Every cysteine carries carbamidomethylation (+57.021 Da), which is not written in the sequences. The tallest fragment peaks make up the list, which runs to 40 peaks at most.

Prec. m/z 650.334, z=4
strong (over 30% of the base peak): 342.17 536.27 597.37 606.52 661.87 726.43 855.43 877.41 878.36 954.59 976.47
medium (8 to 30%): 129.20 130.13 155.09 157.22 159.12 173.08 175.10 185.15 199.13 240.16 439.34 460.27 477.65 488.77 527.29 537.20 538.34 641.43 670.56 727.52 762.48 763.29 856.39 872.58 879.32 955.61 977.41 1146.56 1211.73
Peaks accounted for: a1 at 129.20 | y1-H2O at 157.22 | y1 at 175.10 | b7^2+ at 439.34 | y4 at 460.27 | b8^2+ at 488.77 | y9^2+ at 527.29 | b4 at 536.27 | b4 iso1 at 537.20 | y5 at 597.37 | y11^2+ at 606.52 | y12^2+ at 670.56 | y6 at 726.43 | y6 iso1 at 727.52 | y14^2+ or b6 at 762.48 | y7 at 855.43 | y7 iso1 at 856.39 | b16^2+ at 872.58 | b7 at 877.41 | b7 iso1 at 878.36 | y8 at 954.59 | y8 iso1 at 955.61 | b8 at 976.47 | b8 iso1 at 977.41 | b10 at 1146.56 | y11 at 1211.73
Peptide call: RDYTPEDVVALQGTVVEEHTLAR, probability 0.99
PTMs: none; Elemental formula: C112H180N32O39; Monoisotopic mass: 2597.3085 Da; Share of listed intensity explained: 72%; Protein match: Isocitrate lyase (icl, I7G4E1); Position in protein: 28-50; Species: Mycolicibacterium smegmatis

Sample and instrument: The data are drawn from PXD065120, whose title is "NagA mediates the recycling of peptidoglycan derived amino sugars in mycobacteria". Sampled organism(s): Mycolicibacterium smegmatis. Sample conditions: material: whole cells; medium: Middlebrook 7H9; time: mid-exponential phase (OD600 0.8); genotype: nagA deletion mutant. Peptides were generated by digestion with trypsin. Instrument of acquisition: Orbitrap Fusion. MS2 resolution: low (0.5 m/z tolerance).